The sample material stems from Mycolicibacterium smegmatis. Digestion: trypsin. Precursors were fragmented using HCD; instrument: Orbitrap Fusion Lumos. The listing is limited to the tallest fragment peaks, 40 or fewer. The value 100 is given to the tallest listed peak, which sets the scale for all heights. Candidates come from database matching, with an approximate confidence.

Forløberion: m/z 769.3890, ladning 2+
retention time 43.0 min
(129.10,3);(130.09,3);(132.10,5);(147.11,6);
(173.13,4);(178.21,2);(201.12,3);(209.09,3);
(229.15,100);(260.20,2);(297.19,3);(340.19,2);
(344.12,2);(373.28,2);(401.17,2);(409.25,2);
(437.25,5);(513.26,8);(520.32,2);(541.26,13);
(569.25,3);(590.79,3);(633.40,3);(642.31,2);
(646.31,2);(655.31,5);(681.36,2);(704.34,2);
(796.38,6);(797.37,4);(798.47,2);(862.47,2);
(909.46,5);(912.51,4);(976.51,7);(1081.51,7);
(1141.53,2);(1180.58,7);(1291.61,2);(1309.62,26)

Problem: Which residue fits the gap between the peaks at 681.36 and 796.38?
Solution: Gap 115.02: aspartate (D), residue mass 115.03.

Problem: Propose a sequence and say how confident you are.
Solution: PAKTDPADLGDVEPL (99%)

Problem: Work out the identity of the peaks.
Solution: y1 (132.10); y2 (229.15); b3 (297.19); y3-H2O (340.19); int. DLGD (401.17); b5 (513.26); b11^2 (541.26); int. PADLGD (569.25); b12^2 (590.79); b13-H2O^2 (646.31); b13^2 (655.31); b7 (681.36); b8 (796.38); b9 (909.46); b11 (1081.51); b12 (1180.58); b13-H2O (1291.61); b13 (1309.62)

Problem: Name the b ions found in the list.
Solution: b3, b5, b7, b8, b9, b11, b12 and b13.